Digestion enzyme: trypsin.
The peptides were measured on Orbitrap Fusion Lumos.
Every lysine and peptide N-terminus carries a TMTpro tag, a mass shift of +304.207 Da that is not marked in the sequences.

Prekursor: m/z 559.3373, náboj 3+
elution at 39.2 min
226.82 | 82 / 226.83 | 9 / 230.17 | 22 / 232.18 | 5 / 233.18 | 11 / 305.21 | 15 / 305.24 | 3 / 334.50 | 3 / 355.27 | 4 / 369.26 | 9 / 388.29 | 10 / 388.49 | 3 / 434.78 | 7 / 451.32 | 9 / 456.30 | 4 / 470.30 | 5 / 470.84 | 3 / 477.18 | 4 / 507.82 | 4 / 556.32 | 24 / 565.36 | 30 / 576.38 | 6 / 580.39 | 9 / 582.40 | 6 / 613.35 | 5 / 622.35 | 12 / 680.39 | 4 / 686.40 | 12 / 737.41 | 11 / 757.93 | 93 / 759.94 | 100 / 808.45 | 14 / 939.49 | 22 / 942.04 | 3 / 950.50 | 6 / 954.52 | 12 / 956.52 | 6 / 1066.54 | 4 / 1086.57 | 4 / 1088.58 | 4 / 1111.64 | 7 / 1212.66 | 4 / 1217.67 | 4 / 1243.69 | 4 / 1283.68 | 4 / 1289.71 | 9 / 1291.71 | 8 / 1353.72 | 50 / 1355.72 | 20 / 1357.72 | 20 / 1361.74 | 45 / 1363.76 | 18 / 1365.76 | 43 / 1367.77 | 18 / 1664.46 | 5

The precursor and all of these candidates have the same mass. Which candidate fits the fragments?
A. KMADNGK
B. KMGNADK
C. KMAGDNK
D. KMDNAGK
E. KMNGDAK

C = KMAGDNK.

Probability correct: 0.99
Interpreted peaks: 305.21 [intact tag] | 369.26 [b1++] | 434.78 [b2++] | 451.32 [y1] | 470.30 [b3++] | 556.32 [b5++] | 565.36 [y2] | 613.35 [b6++] | 680.39 [y3] | 737.41 [y4] | 808.45 [y5] | 939.49 [y6] | 1111.64 [b5]